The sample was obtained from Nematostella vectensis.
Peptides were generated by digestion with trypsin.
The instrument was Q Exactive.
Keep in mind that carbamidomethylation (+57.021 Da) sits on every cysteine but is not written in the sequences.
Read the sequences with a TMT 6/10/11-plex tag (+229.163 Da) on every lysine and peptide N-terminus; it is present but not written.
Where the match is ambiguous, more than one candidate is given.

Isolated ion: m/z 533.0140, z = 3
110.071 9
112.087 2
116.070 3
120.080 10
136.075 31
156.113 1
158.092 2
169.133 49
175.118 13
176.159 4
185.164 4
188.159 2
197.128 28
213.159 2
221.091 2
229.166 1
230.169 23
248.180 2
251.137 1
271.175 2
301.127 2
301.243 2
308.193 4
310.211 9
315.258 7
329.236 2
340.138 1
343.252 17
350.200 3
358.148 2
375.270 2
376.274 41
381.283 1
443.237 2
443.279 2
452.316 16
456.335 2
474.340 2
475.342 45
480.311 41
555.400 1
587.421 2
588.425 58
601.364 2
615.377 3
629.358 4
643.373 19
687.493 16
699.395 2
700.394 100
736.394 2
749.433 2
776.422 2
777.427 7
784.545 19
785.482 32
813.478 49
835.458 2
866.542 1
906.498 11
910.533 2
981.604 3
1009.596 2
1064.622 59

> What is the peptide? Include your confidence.
IHYGLPVLVK 99%

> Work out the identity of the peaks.
m/z 376.27: y1
m/z 475.34: y2
m/z 588.43: y3
m/z 687.49: y4
m/z 784.55: y5
m/z 343.25: b1
m/z 480.31: b2
m/z 643.37: b3
m/z 700.39: b4
m/z 813.48: b5
m/z 910.53: b6
m/z 1009.60: b7
m/z 315.26: a1
m/z 452.32: a2
m/z 615.38: a3
m/z 785.48: a5
m/z 981.60: a7
m/z 169.13: int PV-CO
m/z 185.16: int VL-CO
m/z 197.13: int PV
m/z 213.16: int VL
m/z 221.09: int YG
m/z 301.13: int HY
m/z 310.21: int LPV
m/z 358.15: int HYG
m/z 110.07: imm. H
m/z 136.08: imm. Y
m/z 230.17: whole tag